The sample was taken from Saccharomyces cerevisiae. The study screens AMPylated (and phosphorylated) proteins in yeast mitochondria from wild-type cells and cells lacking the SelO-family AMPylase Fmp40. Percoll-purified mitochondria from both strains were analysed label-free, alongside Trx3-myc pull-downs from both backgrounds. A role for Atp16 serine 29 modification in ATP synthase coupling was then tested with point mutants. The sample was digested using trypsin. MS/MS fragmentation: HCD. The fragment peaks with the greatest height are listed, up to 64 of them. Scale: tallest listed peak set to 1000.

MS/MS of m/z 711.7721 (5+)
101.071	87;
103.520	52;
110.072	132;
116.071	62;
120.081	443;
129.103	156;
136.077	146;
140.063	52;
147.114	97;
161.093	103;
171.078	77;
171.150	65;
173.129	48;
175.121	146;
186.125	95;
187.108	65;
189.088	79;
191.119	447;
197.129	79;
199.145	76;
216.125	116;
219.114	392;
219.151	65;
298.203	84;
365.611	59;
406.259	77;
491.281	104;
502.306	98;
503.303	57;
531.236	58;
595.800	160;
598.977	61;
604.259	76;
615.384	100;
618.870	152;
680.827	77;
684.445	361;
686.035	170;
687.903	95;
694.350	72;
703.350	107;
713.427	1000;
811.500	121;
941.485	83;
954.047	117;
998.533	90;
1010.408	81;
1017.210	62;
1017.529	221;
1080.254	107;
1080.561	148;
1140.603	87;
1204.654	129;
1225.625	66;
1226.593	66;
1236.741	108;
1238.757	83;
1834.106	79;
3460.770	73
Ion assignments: a2 191.119 | immonium F 120.081 | b2 219.114 | y11²⁺ 618.870 | immonium Y 136.077 | y1 175.121 | immonium H 110.072 | y7 811.500 | y11 1236.741 | b14²⁺ 703.350 | y5 615.384 | y4 502.306 | immonium Q 101.071 | y7²⁺ 406.259 | b14-H2O²⁺ 694.350 | y27³⁺ 1017.210
Call: AFVSTGDGTVNVKEEDYLQQHPEAKPVIVIDR
Reliability: 90%
Modifications: none; Chemical formula: C157H248N42O52; Precursor mass error: +5.3 ppm; Backbone bonds with an ion: 8 of 31; Source protein: Mitochondrial escape protein 2 (YME2, P32843); Measured neutral mass: 3553.824 Da